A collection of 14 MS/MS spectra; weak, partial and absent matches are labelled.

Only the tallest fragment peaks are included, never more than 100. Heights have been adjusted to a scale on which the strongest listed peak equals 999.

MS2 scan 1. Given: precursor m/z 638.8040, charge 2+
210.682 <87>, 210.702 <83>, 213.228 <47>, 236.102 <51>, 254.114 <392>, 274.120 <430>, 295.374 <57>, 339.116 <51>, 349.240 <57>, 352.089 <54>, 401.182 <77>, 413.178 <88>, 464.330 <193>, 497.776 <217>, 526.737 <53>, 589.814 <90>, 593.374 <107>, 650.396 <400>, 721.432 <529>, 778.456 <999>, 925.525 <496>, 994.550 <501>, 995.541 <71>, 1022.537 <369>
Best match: SPS(ph)FGAGEGLLR(+6) - 98%
Mass error: -1.7 ppm
Matched peaks: y4 464.33, y5 593.37, y6 650.40, y7 721.43, y8 778.46, y9 925.53, b3 352.09, y10-H3PO4 994.55, y10-H3PO4 2+ 497.78, b3-H3PO4 254.11, b4-H3PO4 401.18, p-H3PO4 2+ 589.81

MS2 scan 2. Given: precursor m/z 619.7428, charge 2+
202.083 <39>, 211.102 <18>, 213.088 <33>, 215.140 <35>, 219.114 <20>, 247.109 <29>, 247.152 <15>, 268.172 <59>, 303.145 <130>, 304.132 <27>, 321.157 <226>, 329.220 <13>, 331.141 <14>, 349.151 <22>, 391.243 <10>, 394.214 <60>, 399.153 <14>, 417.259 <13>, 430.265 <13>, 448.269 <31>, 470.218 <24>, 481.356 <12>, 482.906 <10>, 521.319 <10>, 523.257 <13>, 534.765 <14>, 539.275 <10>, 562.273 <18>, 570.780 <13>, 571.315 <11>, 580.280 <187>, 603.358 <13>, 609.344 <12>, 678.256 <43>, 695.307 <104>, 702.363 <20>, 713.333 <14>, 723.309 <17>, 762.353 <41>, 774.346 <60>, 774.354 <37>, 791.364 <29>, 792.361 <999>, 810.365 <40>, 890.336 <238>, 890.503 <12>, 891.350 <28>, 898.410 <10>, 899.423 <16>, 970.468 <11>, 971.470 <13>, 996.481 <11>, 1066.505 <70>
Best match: GSGFPDGEGS(ph)SR(+6) - 75% / GSGFPDGEGSS(ph)R(+6) - 20%
Same sequence; the site is what is uncertain.
Matched peaks for the leading candidate: y2 268.17, y6 678.26, y8 890.34, b3 202.08, b4 349.15, y4-H3PO4 394.21, y5-H3PO4 523.26, y6-H3PO4 580.28, y7-H3PO4 695.31, y8-H3PO4 792.36, y9-H3PO4 2+ 470.22, b4-H2O 331.14, a4 321.16, int(PD) 213.09, int(PDGE) 399.15

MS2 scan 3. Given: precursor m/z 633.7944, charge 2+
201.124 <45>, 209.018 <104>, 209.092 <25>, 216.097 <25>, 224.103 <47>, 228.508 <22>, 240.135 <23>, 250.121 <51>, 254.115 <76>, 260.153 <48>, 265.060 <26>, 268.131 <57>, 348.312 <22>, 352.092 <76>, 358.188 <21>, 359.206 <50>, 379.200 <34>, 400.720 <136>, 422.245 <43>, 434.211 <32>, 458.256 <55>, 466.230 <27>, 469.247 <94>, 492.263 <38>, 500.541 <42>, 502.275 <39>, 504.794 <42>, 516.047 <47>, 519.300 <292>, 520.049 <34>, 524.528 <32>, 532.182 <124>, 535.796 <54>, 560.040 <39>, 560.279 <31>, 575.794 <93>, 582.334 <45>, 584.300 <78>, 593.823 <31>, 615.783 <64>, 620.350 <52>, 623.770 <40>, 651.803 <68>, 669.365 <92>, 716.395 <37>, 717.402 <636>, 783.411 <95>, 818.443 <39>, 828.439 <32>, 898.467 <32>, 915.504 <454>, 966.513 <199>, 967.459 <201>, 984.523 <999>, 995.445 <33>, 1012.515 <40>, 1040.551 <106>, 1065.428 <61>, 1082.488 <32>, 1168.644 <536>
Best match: SPS(ph)PTPTPGPSR(+6) - 70% / S(ph)PSPTPTPGPSR(+6) - 30%
Same sequence; the site is what is uncertain.
Matched peaks for the leading candidate: y4 422.25, y5 519.30, y6 620.35, y7 717.40, y7 2+ 359.21, y8 818.44, y9 915.50, y9 2+ 458.26, y10 1082.49, b3 352.09, y5-NH3 502.28, y8-H2O 2+ 400.72, y9-NH3 898.47, y10-H3PO4 984.52, b3-H3PO4 254.12, b5-H2O 532.18, int(PS(ph)) 265.06

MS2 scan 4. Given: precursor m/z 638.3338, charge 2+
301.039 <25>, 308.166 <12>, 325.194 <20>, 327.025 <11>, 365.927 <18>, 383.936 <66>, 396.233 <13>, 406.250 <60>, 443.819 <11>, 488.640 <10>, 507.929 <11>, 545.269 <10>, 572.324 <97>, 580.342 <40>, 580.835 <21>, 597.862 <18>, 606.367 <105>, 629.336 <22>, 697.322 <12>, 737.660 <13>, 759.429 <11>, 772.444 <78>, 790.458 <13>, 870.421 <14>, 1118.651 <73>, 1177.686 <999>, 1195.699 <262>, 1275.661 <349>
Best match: SVGR(+6)PS(ph)PLASGR(+6) - 90%
Mass error: -0.4 ppm
Matched peaks: y3 325.19, y4 396.23, y6 606.37, y8 870.42, b4 406.25, y3-NH3 308.17, y8-H3PO4 772.44, b6-H3PO4 572.32, p-H2O 2+ 629.34, p 1275.66

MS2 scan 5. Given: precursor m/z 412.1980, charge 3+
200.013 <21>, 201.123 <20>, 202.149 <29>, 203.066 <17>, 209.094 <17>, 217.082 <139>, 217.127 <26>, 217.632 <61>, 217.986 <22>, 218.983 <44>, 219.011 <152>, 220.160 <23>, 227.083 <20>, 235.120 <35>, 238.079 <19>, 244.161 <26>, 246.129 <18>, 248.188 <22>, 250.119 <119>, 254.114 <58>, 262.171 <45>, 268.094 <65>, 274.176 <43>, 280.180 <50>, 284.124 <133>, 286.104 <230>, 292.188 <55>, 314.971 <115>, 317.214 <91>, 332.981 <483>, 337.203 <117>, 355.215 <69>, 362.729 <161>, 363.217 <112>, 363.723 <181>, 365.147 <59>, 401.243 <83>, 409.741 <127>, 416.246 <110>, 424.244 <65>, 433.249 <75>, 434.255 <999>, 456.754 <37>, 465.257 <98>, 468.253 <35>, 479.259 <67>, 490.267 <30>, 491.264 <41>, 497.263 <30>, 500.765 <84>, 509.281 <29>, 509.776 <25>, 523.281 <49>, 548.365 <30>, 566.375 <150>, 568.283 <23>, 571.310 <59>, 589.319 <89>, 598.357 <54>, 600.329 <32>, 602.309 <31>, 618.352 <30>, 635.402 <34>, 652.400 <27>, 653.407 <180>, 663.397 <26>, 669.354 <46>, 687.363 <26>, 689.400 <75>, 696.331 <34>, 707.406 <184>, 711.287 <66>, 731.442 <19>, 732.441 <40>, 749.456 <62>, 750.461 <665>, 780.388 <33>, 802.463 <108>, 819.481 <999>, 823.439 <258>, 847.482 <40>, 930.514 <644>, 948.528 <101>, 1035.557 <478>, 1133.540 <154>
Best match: TSES(ph)PSK(+4)PGEK(+4) - 55% / TS(ph)ESPSK(+4)PGEK(+4) - 35% / T(ph)SESPSK(+4)PGEK(+4) - 10%
Same sequence; the site is what is uncertain.
Matched peaks for the leading candidate: y2 280.18, y3 337.20, y4 434.26, y4 2+ 217.63, y5 566.38, y6 653.41, y7 750.46, y10 1133.54, y2-H2O 262.17, y4-H2O 416.25, y5-H2O 548.37, y6-H2O 635.40, y8-H3PO4 819.48, y9-H3PO4 948.53, y10-H3PO4 1035.56, int(SK(+4)-H2O) 202.15, int(SE) 217.08, int(SK(+4)) 220.16, int(PGE) 284.12, int(PSK(+4)) 317.21, int(PSK(+4)PGE) 600.33

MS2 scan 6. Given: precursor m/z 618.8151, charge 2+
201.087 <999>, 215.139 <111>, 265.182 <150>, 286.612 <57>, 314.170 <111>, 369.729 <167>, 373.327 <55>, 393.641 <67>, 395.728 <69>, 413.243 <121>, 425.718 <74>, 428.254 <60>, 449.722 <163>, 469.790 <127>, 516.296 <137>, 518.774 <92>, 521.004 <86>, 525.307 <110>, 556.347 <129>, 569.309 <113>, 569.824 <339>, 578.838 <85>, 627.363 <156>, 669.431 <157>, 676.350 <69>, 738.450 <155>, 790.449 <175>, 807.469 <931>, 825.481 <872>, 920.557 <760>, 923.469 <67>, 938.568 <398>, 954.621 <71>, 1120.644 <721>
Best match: AEISS(ph)IR(+6)ENK(+4) - 98%
Mass error: +0.0 ppm
Matched peaks: y2 265.18, y4 556.35, y5 669.43, y7 923.47, y8 2+ 518.77, b2 201.09, b3 314.17, y6-H3PO4 738.45, y6-H3PO4 2+ 369.73, y7-H3PO4 825.48, y7-H3PO4 2+ 413.24, y8-H3PO4 938.57, y8-H3PO4 2+ 469.79, p-H3PO4 2+ 569.82

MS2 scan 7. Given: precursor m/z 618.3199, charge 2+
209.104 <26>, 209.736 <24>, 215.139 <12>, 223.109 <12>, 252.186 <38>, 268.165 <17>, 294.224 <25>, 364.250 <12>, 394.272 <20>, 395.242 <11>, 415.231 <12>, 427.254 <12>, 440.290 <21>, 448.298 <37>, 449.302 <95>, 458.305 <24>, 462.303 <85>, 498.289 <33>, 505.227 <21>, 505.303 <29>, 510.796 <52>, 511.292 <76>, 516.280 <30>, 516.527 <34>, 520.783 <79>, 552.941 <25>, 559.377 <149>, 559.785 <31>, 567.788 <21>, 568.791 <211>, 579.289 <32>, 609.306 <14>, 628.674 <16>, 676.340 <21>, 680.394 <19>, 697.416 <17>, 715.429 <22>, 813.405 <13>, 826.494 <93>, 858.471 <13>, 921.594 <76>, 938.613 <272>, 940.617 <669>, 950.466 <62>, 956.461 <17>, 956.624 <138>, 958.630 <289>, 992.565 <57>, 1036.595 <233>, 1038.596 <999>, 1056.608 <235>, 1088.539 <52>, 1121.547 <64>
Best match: ITAHSS(ph)PPLTK(+4) - 55% / ITAHS(ph)SPPLTK(+4) - 35%
Same sequence; the site is what is uncertain.
Matched peaks for the leading candidate: y2 252.19, y5 559.38, y7 813.41, y8 950.47, b2 215.14, y7-H3PO4 715.43, b3-H2O 268.17, b6-H3PO4 579.29, b7-H3PO4 676.34

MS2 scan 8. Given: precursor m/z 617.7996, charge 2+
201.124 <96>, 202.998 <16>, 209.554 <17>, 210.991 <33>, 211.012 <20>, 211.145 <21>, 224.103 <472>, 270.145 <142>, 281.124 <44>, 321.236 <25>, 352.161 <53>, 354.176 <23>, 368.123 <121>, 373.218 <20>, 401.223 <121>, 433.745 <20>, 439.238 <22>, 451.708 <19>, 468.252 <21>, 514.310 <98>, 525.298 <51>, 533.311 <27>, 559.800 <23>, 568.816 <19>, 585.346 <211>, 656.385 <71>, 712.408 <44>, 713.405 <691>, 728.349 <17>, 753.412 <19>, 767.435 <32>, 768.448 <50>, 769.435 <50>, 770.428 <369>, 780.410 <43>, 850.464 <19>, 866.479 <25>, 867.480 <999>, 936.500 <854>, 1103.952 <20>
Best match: SLS(ph)PGGAALGYR(+6) - 99%
Mass error: -0.3 ppm
Matched peaks: y3 401.22, y4 514.31, y5 585.35, y6 656.39, y7 713.41, y8 770.43, y9 867.48, b2 201.12, b3 368.12, y10-H3PO4 936.50, y11-H3PO4 2+ 525.30, b3-H3PO4 270.15, p-H3PO4 2+ 568.82, int(PGGAA) 354.18

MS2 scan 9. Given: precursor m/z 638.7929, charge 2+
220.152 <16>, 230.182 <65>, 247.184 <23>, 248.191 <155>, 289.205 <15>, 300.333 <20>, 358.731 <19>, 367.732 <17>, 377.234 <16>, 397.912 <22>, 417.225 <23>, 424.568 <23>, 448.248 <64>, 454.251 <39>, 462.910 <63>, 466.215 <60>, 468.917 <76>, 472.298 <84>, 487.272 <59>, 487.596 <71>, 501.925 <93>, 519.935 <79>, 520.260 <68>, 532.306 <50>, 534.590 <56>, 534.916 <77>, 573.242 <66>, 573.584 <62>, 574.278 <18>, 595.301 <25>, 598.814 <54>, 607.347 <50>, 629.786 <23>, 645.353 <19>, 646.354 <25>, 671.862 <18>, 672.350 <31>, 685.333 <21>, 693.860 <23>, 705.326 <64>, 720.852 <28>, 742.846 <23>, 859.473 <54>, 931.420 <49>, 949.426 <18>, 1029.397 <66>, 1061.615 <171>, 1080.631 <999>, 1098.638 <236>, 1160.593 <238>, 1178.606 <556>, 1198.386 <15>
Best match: R(+6)GS(ph)R(+6)SS(ph)PEPK(+4) - 35% / R(+6)GSR(+6)S(ph)S(ph)PEPK(+4) - 30% / R(+6)GS(ph)R(+6)S(ph)SPEPK(+4) - 15%
Same sequence; the site is what is uncertain.
Matched peaks for the leading candidate: y2 248.19, y3 377.23, b2 220.15, b8 1029.40, y2-H2O 230.18, b6-H3PO4 705.33, b8-H3PO4 931.42, b8-H3PO4 2+ 466.22, p-H2O 2+ 629.79

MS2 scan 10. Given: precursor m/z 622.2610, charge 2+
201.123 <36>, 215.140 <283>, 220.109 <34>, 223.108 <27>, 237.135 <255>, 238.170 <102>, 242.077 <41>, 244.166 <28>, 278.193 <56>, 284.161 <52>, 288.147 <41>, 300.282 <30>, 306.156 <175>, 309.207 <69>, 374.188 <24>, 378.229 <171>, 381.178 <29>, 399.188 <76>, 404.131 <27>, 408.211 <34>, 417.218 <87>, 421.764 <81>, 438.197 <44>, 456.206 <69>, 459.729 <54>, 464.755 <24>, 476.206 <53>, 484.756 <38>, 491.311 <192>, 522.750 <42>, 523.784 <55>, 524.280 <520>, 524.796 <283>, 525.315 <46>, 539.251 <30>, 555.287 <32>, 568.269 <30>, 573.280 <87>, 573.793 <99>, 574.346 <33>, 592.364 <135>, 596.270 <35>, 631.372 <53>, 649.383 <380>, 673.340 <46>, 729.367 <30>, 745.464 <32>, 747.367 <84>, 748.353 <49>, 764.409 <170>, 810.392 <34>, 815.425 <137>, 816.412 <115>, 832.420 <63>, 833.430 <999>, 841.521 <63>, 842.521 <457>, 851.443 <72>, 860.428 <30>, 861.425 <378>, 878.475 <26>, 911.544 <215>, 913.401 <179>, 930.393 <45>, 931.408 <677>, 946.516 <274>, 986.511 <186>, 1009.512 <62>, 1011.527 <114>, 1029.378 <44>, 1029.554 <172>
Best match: TIS(ph)DGTIS(ph)ASK(+4) - 98%
Mass error: -0.8 ppm
Matched peaks: y2 238.17, y3 309.21, y4 476.21, y7 747.37, y7 2+ 374.19, y9 1029.38, b2 215.14, y4-H3PO4 378.23, y5-H3PO4 491.31, y6-H3PO4 592.36, y7-H3PO4 649.38, y8-H3PO4 764.41, y9-H3PO4 931.41, y10-H3PO4 2+ 522.75, b3-H3PO4 284.16, b4-H3PO4 399.19, b5-H3PO4 456.21, p-H3PO4 2+ 573.28

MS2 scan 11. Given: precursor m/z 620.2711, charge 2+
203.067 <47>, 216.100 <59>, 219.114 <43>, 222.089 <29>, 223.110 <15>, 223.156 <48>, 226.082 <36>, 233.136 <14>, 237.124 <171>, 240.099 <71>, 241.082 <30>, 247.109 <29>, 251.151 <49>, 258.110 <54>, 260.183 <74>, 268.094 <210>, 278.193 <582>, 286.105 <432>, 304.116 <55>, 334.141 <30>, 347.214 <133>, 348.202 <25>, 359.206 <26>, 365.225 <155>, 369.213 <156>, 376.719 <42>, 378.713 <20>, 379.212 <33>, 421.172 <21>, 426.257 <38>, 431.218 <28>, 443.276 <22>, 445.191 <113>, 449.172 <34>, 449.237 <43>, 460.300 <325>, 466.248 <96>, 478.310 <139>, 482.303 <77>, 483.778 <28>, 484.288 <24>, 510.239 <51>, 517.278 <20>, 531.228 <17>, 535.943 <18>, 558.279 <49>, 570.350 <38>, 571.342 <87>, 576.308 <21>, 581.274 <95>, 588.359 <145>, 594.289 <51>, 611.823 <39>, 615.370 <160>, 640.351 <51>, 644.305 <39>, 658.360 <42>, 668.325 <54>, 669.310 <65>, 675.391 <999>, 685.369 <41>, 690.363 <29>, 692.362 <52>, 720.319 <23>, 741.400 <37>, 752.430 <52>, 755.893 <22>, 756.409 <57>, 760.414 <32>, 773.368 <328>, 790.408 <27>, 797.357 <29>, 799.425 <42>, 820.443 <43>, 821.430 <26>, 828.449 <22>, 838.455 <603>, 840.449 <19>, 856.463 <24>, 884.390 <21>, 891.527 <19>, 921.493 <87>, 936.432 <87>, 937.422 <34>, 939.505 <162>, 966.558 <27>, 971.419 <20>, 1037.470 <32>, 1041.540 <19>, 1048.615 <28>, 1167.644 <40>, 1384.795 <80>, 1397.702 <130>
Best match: DSTYSQLS(ph)PR(+6) - 99%
Mass error: +0.1 ppm
Matched peaks: y2 278.19, y3 445.19, y4 558.28, y6 773.37, y7 936.43, b2 203.07, b3 304.12, y2-H2O 260.18, y3-H3PO4 347.21, y4-H3PO4 460.30, y5-H3PO4 588.36, y5-H2O 668.33, y5-NH3 669.31, y6-H3PO4 675.39, y7-H3PO4 838.46, y8-H3PO4 939.51, y8-H2O 2+ 510.24, b3-H2O 286.11, b4-H2O 449.17, int(SQ) 216.10

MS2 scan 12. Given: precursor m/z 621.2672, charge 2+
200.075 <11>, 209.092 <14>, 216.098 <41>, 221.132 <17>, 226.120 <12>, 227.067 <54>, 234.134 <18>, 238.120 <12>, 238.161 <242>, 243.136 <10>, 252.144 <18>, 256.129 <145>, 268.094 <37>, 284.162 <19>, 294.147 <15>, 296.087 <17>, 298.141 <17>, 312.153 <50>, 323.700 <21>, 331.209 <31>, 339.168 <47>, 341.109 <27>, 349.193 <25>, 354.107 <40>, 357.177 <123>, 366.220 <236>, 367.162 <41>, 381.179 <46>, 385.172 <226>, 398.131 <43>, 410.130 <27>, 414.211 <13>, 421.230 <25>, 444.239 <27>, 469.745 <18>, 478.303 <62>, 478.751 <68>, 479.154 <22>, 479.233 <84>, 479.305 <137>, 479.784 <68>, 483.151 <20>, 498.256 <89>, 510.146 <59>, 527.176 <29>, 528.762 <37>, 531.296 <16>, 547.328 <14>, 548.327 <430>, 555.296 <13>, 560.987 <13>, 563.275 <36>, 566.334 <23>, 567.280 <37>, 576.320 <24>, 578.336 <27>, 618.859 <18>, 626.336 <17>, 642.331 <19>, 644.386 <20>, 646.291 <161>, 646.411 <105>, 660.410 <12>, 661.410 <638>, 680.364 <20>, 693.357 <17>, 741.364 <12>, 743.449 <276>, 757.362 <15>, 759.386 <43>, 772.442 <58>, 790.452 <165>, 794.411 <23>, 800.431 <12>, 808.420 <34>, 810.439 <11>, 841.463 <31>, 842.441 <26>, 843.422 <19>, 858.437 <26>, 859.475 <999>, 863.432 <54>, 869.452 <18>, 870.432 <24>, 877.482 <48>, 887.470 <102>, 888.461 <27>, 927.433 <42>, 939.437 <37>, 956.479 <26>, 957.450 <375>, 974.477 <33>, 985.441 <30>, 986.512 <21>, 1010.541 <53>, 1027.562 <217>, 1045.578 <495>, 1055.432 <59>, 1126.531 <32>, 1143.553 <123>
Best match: SVS(ph)ELS(ph)LQGR(+6) - 98%
Mass error: +0.1 ppm
Matched peaks: y2 238.16, y3 366.22, y4 479.31, y6 759.39, y8 1055.43, b3 354.11, b4 483.15, y2-NH3 221.13, y3-NH3 349.19, y5-H3PO4 548.33, y6-H3PO4 661.41, y6-H3PO4 2+ 331.21, y7-H3PO4 790.45, y8-H3PO4 957.45, y8-H3PO4 2+ 479.23, y9-H3PO4 2+ 528.76, b3-H3PO4 256.13, b4-H3PO4 385.17, b5-H3PO4 498.26, int(EL) 243.14, int(S(ph)EL) 410.13

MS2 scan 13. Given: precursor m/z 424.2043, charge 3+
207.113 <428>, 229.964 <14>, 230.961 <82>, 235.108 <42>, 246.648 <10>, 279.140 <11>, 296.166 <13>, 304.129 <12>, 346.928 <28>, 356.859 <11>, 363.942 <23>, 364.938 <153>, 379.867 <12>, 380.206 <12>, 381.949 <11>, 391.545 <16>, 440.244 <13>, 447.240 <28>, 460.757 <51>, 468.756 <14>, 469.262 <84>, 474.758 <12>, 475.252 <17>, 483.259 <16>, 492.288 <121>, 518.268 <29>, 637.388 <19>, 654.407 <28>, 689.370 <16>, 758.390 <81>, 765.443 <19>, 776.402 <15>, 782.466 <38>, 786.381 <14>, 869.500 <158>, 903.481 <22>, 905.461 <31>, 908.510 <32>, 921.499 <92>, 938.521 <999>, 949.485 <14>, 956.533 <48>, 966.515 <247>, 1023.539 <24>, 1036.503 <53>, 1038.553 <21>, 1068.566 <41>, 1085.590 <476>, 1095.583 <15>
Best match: SFS(ph)SQR(+6)PVDR(+6) - 95%
Mass error: +0.4 ppm
Matched peaks: y2 296.17, y4 492.29, y4 2+ 246.65, y5 654.41, y6 782.47, y7 869.50, y8 1036.50, b2 235.11, y2-NH3 279.14, y5-NH3 637.39, y6-NH3 765.44, y8-H3PO4 938.52, y9-H3PO4 1085.59, b3-H3PO4 304.13, a2 207.11, p-H3PO4 3+ 391.55

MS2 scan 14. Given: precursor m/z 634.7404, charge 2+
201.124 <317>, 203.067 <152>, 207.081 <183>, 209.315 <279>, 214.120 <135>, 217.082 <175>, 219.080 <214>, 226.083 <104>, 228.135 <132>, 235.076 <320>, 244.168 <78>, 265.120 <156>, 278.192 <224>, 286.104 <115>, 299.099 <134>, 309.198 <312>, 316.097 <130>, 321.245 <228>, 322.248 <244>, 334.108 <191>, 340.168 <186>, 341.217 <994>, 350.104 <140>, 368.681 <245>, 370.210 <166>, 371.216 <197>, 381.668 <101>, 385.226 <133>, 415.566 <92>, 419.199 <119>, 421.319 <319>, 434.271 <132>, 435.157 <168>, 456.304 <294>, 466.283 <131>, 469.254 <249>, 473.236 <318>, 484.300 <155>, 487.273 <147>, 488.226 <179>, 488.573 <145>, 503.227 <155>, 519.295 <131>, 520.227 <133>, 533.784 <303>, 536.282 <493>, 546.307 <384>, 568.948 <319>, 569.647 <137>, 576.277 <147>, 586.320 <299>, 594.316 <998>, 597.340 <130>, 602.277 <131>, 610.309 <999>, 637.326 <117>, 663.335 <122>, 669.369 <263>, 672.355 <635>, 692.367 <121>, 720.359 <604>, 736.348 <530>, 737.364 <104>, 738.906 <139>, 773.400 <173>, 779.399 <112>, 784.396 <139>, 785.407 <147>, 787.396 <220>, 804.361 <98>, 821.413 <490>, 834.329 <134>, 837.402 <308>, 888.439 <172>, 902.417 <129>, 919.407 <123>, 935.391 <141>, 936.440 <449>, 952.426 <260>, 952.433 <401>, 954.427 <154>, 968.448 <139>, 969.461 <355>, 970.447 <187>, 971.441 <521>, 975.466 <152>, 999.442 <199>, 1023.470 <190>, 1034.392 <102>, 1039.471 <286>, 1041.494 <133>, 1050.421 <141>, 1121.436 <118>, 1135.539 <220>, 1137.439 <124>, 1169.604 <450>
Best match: MSDTGS(ph)PGM(ox)QR(+6) - 98%
Mass error: -0.6 ppm
Matched peaks: y2 309.20, y5 610.31, y7 834.33, y8 935.39, y9 1050.42, y10 1137.44, b2 219.08, b3 334.11, b4 435.16, y6-H3PO4 2+ 340.17, y7-H3PO4 736.35, y7-H3PO4 2+ 368.68, y8-H3PO4 837.40, y8-H3PO4 2+ 419.20, y9-H3PO4 952.43, y10-H3PO4 1039.47, y10-H3PO4 2+ 520.23, b3-H2O 316.10

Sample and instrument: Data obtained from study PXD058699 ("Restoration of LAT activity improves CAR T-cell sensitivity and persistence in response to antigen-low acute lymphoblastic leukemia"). Origin (species): Homo sapiens. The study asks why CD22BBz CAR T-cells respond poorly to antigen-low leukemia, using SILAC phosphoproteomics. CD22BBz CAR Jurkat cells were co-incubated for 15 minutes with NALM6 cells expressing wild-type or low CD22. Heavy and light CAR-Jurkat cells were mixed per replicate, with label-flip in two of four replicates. Proteolytic enzyme: trypsin. Acquired on Q Exactive HF-X. Fragment m/z values are singly charged equivalents where a charge could be assigned, and as recorded otherwise.